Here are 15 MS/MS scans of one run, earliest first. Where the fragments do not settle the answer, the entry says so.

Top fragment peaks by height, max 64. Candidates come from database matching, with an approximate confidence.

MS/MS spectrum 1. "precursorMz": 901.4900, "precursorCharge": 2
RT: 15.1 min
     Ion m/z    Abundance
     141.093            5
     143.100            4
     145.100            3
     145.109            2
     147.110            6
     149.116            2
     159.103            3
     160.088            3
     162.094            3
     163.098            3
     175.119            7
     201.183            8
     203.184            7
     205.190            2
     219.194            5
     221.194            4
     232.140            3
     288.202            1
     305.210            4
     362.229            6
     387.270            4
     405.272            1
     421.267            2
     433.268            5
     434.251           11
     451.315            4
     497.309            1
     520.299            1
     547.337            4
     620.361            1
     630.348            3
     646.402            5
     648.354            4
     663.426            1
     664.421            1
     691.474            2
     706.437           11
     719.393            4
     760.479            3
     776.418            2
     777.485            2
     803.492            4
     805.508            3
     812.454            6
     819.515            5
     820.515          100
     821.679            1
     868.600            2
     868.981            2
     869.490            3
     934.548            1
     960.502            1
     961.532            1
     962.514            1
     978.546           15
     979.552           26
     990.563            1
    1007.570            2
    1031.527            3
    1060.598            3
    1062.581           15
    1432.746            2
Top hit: (itraq8)-GASQAGM(ox)TAPGTK(itraq8) with an M+1 precursor
Confidence: 0.90
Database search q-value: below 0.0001
Source protein: Calponin-1 (CNN1, P51911)
Residues: 213-225
Taxon: Homo sapiens
Ions assigned:
- whole tag, 305.210
- b1, 362.229
- a2, 405.272
- b2, 433.268
- y1, 451.315
- b3, 520.299
- a4, 620.361
- b4-H2O, 630.348
- b4, 648.354
- y4, 706.437
- b5, 719.393
- b6, 776.418
- y5, 777.485
- prec-CH4SO²⁺, 868.981
- prec-CH4SO²⁺ isotope, 869.490
- b8-CH4SO, 960.502

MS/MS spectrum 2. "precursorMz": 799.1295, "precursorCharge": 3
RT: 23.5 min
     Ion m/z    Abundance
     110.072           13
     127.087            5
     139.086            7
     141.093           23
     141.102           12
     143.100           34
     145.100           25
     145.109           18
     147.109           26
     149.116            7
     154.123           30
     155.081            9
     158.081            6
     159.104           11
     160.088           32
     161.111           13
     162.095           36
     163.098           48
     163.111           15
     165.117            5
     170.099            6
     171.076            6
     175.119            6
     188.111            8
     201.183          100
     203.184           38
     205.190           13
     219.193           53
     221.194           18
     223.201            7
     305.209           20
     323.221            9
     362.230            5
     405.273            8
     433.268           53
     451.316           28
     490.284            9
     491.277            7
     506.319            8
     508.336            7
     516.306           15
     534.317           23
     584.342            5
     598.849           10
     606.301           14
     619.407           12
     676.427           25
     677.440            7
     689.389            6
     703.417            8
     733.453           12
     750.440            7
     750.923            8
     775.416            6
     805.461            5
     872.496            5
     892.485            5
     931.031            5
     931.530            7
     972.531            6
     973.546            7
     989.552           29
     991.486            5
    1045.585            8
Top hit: (itraq8)-QTPSGPTK(itraq8)PSEGPAK(itraq8) with an M+1 precursor
Confidence: 0.99
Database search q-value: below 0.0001
Source protein: Leiomodin-1 (LMOD1, P29536)
Residues: 294-308
Taxon: Homo sapiens
Ions assigned:
- whole tag, 305.209
- a1, 405.273
- b1, 433.268
- y1, 451.316
- a2, 506.319
- b2-H2O, 516.306
- b2, 534.317
- y3, 619.407
- y4, 676.427
- b8²⁺, 703.417
- b5, 775.416
- y5, 805.461
- y13²⁺, 931.031
- y13²⁺ isotope, 931.530
- b14²⁺, 972.531
- y7, 989.552

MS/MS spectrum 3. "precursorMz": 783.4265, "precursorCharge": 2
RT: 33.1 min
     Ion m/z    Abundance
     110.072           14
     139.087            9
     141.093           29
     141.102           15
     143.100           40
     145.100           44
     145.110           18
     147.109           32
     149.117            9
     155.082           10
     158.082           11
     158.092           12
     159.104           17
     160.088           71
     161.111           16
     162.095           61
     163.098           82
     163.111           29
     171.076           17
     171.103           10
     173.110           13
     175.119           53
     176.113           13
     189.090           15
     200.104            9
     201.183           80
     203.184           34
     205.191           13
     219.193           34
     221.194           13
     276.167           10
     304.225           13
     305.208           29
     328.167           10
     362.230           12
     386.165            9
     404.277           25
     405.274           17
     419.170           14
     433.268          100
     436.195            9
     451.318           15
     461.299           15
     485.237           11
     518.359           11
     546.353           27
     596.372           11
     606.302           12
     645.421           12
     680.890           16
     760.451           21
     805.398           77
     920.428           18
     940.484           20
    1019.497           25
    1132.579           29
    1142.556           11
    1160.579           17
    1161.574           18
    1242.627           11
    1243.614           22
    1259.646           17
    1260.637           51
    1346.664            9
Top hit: (itraq8)-QIVDAQAVC(cam)TR with an M+1 precursor
Confidence: 0.99
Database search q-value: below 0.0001
Source protein: Protein PML (PML, P29590)
Residues: 121-131
Taxon: Homo sapiens
Ions assigned:
- y1-NH3, 158.092
- y1, 175.119
- y2, 276.167
- internal DAQA, 386.165
- a1, 405.274
- y3-NH3, 419.170
- b1, 433.268
- y3, 436.195
- a2, 518.359
- b2, 546.353
- y5, 606.302
- b3, 645.421
- b4, 760.451
- y7, 805.398
- y8, 920.428
- y9, 1019.497
- y10, 1132.579

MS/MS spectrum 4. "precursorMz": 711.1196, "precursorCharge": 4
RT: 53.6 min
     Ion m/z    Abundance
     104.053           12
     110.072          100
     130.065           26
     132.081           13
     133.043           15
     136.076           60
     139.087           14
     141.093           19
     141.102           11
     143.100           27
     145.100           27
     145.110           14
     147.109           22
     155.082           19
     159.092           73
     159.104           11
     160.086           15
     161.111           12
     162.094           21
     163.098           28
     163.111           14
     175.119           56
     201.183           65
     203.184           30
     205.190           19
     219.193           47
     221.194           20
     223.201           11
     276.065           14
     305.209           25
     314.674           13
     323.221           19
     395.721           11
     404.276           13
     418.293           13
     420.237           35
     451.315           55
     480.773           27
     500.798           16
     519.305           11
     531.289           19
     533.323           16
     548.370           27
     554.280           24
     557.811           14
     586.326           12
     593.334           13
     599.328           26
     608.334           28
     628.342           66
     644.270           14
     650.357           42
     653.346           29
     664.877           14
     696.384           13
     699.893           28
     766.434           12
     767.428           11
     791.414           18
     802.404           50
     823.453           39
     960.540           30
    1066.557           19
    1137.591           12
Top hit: (itraq8)-VDRDVAPGTLC(cam)DVAGWGIVNHAGR with an M+2 precursor
Confidence: 0.99
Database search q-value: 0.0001
Source protein: Complement factor D (CFD, P00746)
Residues: 138-161
Taxon: Homo sapiens
Ions assigned:
- H immonium, 110.072
- C(cam) immonium, 133.043
- W immonium, 159.092
- y1, 175.119
- b4²⁺, 395.721
- b1, 404.276
- b6²⁺, 480.773
- b2, 519.305
- y5, 554.280
- b8²⁺, 557.811
- b9-H2O²⁺, 599.328
- b9²⁺, 608.334
- internal PGTLC(cam)D, 644.270
- y6, 653.346
- b10²⁺, 664.877
- y7, 766.434
- b12²⁺, 802.404
- y8, 823.453
- b6, 960.540
- y10, 1066.557
- y11, 1137.591

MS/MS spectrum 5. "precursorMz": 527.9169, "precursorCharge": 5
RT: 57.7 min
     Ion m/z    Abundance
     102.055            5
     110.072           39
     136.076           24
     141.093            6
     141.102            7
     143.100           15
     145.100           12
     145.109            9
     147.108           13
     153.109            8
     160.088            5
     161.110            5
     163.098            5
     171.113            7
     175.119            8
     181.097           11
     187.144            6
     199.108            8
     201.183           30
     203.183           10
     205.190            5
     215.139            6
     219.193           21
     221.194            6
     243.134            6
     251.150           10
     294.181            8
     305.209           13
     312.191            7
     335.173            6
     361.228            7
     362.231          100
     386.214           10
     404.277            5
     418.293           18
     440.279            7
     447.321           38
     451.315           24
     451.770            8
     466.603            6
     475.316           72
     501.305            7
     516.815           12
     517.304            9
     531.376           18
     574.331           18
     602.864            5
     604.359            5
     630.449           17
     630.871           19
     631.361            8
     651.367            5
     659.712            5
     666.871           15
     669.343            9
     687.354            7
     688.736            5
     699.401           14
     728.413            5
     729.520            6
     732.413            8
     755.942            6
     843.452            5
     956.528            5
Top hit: (itraq8)-GLEQLLVGGSHLK(itraq8)ENK(itraq8) with an M+1 precursor
Confidence: 0.20
Close rivals: (itraq8)-GLEQLLVGGSHLK(itraq8)EN(deam)K(itraq8), 0.10
A deamidated peptide is hard to tell from a heavier isotope of the unmodified one.
Ions assigned (best match):
- E immonium, 102.055
- H immonium, 110.072
- whole tag, 305.209
- b1, 362.231
- a2, 447.321
- y1, 451.315
- b2, 475.316
- b3, 604.359
- b4, 732.413

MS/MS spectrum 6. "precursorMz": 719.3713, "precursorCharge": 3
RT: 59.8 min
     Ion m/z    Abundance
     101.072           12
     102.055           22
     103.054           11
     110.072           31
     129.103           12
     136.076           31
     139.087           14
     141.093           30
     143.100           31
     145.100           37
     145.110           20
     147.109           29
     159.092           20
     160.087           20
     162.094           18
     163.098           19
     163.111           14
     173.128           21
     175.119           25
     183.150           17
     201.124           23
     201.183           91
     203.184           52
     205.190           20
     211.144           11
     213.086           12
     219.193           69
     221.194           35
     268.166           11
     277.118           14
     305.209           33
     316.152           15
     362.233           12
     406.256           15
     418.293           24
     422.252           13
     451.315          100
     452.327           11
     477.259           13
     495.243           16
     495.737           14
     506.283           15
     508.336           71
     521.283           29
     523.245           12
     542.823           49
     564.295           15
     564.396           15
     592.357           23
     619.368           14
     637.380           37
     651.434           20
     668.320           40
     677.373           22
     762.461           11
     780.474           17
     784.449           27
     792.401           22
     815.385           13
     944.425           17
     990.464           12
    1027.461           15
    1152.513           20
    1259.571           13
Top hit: (itraq8)-TDM(ox)FQ(deam)TVDLFEGK(itraq8)
Confidence: 0.99
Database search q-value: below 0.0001
Source protein: Transgelin (TAGLN, Q01995)
Residues: 109-121
Taxon: Homo sapiens
Ions assigned:
- E immonium, 102.055
- whole tag, 305.209
- b1, 406.256
- y1, 451.315
- y2, 508.336
- b2, 521.283
- y3-H2O, 619.368
- y3, 637.380
- b3, 668.320
- y4, 784.449
- b4, 815.385
- b5, 944.425
- b6-H2O, 1027.461
- b8, 1259.571

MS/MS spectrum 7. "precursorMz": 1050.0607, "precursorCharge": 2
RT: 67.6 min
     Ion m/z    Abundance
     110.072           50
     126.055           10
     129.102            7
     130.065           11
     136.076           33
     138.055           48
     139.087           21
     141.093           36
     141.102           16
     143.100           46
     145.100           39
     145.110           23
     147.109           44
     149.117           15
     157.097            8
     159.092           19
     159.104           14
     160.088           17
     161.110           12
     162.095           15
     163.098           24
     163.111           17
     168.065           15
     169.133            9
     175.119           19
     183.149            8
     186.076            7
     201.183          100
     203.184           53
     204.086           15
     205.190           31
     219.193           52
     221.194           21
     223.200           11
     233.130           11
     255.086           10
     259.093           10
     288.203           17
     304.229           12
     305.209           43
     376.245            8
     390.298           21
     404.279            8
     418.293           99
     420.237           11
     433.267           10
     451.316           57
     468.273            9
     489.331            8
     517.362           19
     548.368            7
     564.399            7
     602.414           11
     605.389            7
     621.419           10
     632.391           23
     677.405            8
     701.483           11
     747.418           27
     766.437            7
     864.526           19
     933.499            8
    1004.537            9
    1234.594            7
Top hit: (itraq8)-IVDDWAN(deam)DGWGLK(itraq8) with an M+1 precursor
Confidence: 0.50
Close rivals: (itraq8)-IVDDWANDGWGLK(itraq8) with an M+2 precursor, 0.40
A deamidated peptide is hard to tell from a heavier isotope of the unmodified one.
Source protein: Calnexin (CANX, P27824)
Residues: 446-458
Taxon: Homo sapiens
Ions assigned (best match):
- W immonium, 159.092
- a1, 390.298
- b1, 418.293
- y1, 451.316
- b2, 517.362
- y2, 564.399
- y3, 621.419
- b3, 632.391
- b4, 747.418
- y5, 864.526
- b5, 933.499
- b6, 1004.537
- b8, 1234.594

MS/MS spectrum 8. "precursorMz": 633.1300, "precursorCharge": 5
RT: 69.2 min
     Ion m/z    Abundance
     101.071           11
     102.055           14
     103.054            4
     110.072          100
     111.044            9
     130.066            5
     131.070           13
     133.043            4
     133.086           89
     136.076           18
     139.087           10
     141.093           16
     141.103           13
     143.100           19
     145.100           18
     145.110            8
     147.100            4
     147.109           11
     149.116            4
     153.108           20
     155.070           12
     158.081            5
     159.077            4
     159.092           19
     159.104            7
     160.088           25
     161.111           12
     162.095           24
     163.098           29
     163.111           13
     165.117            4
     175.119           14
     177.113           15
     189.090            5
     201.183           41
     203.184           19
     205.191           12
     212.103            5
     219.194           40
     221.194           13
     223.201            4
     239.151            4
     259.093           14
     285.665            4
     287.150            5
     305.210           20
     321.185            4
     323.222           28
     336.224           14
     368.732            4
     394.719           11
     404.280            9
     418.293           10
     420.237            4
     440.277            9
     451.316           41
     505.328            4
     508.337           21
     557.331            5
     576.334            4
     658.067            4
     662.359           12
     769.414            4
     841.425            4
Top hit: no peptide assigned

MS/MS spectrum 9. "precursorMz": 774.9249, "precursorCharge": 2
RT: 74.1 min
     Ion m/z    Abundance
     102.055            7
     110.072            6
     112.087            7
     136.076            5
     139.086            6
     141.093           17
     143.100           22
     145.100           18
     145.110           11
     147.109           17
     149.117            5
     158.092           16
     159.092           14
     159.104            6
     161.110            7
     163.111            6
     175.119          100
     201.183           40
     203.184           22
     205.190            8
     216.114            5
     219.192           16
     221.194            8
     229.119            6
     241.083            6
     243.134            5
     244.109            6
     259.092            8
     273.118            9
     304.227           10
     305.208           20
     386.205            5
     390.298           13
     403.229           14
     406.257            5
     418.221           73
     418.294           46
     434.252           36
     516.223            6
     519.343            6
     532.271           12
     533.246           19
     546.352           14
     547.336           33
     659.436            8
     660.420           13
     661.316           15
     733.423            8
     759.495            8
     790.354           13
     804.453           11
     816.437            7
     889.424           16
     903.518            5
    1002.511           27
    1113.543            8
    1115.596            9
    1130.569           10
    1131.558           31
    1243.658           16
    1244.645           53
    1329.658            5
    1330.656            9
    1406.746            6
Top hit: (itraq8)-ELWAVLN(deam)GWR
Confidence: 0.90
Source protein: Sorcin (SRI, P30626)
Residues: 97-106
Taxon: Homo sapiens
Ions assigned:
- E immonium, 102.055
- R-NH3 immonium, 112.087
- y1-NH3, 158.092
- W immonium, 159.092
- y1, 175.119
- a1, 406.257
- y3, 418.221
- b1, 434.252
- y4-NH3, 516.223
- a2, 519.343
- y4, 533.246
- b2, 547.336
- b3, 733.423
- b4, 804.453
- y7, 816.437
- b5, 903.518
- y8, 1002.511
- y9, 1115.596

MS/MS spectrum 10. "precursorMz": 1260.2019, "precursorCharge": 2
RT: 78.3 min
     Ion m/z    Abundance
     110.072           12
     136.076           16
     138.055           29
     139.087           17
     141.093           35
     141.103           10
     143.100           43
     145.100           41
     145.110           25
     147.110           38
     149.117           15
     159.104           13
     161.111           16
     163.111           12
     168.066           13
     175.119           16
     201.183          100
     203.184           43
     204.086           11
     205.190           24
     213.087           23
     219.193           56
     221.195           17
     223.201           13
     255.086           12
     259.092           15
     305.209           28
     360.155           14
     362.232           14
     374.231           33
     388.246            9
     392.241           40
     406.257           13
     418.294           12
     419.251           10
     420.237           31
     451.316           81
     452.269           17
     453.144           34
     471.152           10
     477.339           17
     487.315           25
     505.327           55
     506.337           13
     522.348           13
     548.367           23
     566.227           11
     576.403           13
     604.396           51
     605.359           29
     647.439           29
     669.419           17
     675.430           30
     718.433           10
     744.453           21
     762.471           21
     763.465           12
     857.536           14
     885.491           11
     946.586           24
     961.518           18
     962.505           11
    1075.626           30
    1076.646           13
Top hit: (itraq8)-SLVASLAEPDFVVTDFAK(itraq8) with an M+2 precursor
Confidence: 0.99
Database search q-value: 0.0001
Source protein: Ubiquitin-like modifier-activating enzyme 1 (UBA1, P22314)
Residues: 305-322
Taxon: Homo sapiens
Ions assigned:
- whole tag, 305.209
- internal PDF, 360.155
- b1, 392.241
- y1, 451.316
- a2, 477.339
- b2-H2O, 487.315
- b2, 505.327
- y2, 522.348
- a3, 576.403
- b3, 604.396
- a4, 647.439
- y3, 669.419
- b4, 675.430
- b5-H2O, 744.453
- b5, 762.471
- b6-H2O, 857.536
- y5, 885.491
- b7, 946.586
- b8, 1075.626

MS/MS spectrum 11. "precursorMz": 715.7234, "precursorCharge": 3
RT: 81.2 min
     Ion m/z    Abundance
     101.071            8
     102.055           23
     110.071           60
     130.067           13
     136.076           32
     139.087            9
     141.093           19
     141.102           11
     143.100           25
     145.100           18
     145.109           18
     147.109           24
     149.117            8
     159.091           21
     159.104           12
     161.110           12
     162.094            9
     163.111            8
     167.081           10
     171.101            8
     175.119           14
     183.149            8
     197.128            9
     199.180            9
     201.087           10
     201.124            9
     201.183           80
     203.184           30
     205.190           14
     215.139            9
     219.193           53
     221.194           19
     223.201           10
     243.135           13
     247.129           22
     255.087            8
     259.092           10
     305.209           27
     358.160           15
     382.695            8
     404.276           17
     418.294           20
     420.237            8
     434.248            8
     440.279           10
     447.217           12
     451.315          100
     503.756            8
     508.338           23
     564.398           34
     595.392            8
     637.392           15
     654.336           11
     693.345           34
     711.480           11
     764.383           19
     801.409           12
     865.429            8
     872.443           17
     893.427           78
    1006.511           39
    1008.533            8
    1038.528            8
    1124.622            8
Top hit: (itraq8)-E(-h2o)NYAELLEDAFLK(itraq8)
Confidence: 0.65
Ions assigned:
- E immonium, 102.055
- Y immonium, 136.076
- whole tag, 305.209
- internal LED, 358.160
- internal DAFL, 447.217
- y1, 451.315
- y2, 564.398
- b3, 693.345
- b4, 764.383
- a5, 865.429
- b5, 893.427
- b6, 1006.511

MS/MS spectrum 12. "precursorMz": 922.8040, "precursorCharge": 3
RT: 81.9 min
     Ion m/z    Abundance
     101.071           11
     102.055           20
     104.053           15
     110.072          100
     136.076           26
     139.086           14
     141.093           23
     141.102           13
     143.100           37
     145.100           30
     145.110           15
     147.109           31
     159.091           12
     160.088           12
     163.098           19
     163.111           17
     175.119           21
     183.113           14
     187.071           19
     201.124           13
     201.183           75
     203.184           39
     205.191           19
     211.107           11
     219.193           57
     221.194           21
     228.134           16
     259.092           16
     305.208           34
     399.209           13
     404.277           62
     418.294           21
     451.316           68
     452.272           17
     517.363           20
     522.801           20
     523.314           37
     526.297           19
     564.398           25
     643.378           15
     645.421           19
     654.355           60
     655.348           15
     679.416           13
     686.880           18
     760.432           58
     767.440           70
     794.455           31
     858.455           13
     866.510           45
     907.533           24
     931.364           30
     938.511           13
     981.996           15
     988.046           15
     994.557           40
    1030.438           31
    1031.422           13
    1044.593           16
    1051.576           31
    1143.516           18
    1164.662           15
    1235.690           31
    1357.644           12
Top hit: (itraq8)-FAMIVQGEEVTLLVNC(cam)EEHSR with an M+1 precursor
Confidence: 0.99
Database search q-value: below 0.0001
Source protein: Collagen alpha-1(XV) chain (COL15A1, P39059)
Residues: 164-184
Taxon: Homo sapiens
Ions assigned:
- Q immonium, 101.071
- E immonium, 102.055
- M immonium, 104.053
- H immonium, 110.072
- y1, 175.119
- whole tag, 305.208
- y3, 399.209
- b1, 452.272
- b2, 523.314
- b3, 654.355
- b4, 767.440
- b5, 866.510
- y7, 931.364
- b6, 994.557
- y8, 1030.438
- b7, 1051.576
- y9, 1143.516
- y11, 1357.644

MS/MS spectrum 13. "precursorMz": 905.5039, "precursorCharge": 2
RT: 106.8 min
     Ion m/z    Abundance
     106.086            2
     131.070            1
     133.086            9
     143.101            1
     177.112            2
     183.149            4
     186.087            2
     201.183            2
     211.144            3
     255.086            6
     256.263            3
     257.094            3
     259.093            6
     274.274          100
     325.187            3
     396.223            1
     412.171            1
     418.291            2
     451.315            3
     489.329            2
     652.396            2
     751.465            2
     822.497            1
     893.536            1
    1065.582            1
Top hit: (itraq8)-LAYVAAGDLAPINAF
Confidence: 0.90
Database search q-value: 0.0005
Source protein: Ubiquitin-like modifier-activating enzyme 1 (UBA1, P22314)
Residues: 386-400
Taxon: Homo sapiens
Ions assigned:
- b1, 418.291
- b2, 489.329
- b3, 652.396
- b4, 751.465
- b5, 822.497
- b6, 893.536
- b8, 1065.582

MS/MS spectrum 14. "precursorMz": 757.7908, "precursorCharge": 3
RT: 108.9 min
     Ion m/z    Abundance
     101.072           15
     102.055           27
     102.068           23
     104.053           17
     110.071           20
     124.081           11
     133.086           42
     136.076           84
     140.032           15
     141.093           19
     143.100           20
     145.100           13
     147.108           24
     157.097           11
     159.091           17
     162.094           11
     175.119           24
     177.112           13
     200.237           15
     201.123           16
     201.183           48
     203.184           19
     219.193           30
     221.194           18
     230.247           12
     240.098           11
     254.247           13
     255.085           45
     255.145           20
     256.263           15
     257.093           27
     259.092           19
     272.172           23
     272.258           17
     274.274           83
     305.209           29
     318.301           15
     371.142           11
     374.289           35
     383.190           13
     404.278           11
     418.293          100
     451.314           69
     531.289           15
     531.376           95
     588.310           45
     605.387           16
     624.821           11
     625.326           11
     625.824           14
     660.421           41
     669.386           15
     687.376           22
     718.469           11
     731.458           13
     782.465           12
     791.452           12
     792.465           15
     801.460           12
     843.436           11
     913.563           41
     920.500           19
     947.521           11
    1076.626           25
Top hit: (itraq8)-LIPGVEYLVSIIAM(ox)K(itraq8) with an M+1 precursor
Confidence: 0.99
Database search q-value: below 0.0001
Source protein: Tenascin (TNC, P24821)
Residues: 1769-1783
Taxon: Homo sapiens
Ions assigned:
- E immonium, 102.055
- M immonium, 104.053
- Y immonium, 136.076
- whole tag, 305.209
- internal PGVE, 383.190
- b1, 418.293
- y1, 451.314
- b2, 531.376
- y3-CH4SO, 605.387
- y3, 669.386
- y4-CH4SO, 718.469
- y4, 782.465
- b6, 913.563
- b7, 1076.626

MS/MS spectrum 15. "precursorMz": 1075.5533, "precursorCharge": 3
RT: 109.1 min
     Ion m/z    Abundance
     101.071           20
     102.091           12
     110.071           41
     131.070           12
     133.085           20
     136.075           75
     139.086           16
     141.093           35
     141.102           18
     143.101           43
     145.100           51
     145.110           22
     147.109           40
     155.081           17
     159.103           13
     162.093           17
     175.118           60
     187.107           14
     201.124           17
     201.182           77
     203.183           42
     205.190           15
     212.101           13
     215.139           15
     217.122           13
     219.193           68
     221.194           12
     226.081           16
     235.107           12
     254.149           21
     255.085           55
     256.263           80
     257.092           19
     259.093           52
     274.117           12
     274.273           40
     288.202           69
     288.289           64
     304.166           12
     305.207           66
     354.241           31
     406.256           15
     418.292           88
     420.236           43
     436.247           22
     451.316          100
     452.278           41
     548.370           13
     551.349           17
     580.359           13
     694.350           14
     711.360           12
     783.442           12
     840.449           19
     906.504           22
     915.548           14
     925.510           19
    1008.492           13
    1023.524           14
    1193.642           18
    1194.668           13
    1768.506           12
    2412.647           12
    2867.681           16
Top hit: (itraq8)-FVMTAASC(cam)FQSQNPGVSTVVLGAYDLR with an M+2 precursor
Confidence: 0.85
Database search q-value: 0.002
Source protein: Azurocidin (AZU1, P20160)
Residues: 61-87
Taxon: Homo sapiens
Ions assigned:
- Q immonium, 101.071
- Y immonium, 136.075
- y1, 175.118
- y2, 288.202
- b1, 452.278
- b2, 551.349
- y6, 694.350
- b4, 783.442
- y8, 906.504
- b6, 925.510
- y11, 1193.642

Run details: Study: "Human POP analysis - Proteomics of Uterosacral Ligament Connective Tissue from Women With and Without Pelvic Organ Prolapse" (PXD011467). Source species: Homo sapiens. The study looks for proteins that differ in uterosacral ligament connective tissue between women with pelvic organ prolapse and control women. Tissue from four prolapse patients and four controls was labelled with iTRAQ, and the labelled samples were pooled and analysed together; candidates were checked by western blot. The sample was digested using trypsin. Instrument used: Q Exactive.